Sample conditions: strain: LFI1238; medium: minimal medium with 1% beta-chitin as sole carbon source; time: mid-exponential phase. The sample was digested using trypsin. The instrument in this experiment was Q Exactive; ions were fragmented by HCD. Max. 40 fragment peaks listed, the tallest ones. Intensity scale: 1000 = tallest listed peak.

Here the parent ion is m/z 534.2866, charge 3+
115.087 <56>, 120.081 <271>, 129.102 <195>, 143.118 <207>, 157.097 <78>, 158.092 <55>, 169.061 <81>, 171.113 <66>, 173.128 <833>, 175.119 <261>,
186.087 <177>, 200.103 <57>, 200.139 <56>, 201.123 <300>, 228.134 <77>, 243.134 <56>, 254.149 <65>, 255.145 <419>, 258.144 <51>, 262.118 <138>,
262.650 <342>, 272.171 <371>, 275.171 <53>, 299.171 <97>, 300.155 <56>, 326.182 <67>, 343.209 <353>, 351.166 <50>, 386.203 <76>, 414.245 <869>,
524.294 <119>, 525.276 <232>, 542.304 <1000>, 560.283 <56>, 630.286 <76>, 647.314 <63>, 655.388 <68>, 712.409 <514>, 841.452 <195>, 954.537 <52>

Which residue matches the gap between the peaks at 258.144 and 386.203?
Gap of 128.059 observed, consistent with residue mass 128.059 for glutamine (Q).

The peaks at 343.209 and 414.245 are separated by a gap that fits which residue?
The interval measures 71.036 and matches alanine (A), residue mass 71.037.

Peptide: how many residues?
It contains 15 residues.

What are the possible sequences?
SLGQFNLEGIQAAPR (99%)

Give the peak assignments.
  120.08 immonium F
  143.12 int LG-CO
  158.09 y1-NH3
  171.11 int LG
  173.13 a2
  175.12 y1
  186.09 int GQ
  200.10 int QA
  200.14 int NL-CO
  201.12 b2
  228.13 int NL
  243.13 int LE
  255.15 y2-NH3
  258.14 b3
  262.12 int FN
  272.17 y2
  299.17 int LGQ
  300.16 int LEG
  326.18 y3-NH3
  343.21 y3
  386.20 b4
  414.25 y4
  525.28 y5-NH3
  542.30 y5
  630.29 b6-NH3
  647.31 b6
  655.39 y6
  712.41 y7
  841.45 y8
  954.54 y9

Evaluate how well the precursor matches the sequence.
m/z (calc) = 534.2862; error = +0.7 ppm.